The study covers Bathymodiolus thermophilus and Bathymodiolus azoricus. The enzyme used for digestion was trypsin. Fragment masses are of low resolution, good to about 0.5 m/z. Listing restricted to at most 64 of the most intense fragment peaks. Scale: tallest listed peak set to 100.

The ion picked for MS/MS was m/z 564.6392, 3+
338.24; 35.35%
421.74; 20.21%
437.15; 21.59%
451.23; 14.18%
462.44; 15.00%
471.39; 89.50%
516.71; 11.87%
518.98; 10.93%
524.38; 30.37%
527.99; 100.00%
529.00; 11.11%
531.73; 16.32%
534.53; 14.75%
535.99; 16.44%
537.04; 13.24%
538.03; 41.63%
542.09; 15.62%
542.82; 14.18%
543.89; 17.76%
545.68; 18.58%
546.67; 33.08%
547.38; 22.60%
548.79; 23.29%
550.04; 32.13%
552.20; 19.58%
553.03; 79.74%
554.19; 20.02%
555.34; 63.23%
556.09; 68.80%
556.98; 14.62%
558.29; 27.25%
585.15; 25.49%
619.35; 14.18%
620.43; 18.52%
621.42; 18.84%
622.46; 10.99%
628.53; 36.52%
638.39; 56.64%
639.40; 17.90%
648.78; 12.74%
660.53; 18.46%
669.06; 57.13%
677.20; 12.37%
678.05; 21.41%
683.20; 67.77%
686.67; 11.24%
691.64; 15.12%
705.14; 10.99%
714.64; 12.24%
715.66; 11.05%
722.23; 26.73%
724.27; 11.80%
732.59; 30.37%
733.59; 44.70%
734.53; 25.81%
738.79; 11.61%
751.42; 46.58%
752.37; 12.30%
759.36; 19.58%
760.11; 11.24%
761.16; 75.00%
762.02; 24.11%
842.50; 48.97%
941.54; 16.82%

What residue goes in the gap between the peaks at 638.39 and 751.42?
Gap: 113.03 | Match: leucine or isoleucine (L/I) | Residue mass: 113.08

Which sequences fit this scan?
RIDLSQEVLNSVYR
Conf.: confident

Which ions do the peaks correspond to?
338.24: y2; 421.74: b7++; 471.39: b8++; 524.38: y4; 527.99: b9++; 585.15: b10++; 628.53: b11++; 638.39: y5; 639.40: y5 13C; 678.05: b12++; 751.42: y6; 752.37: y6 13C; 759.36: b13++ or y13-H2O++; 842.50: b7; 941.54: b8

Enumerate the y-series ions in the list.
y2, y4, y5 and y6.

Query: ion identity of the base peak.
The peak at m/z 527.99 is assigned to b9++, which represents the first 9 residues (RIDLSQEVL), charge 2+.

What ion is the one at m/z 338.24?
The peak at m/z 338.24 comes from y2, that is, the last 2 residues (YR), charge 1+.

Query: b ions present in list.
b7, b8, b9, b10, b11 and b12.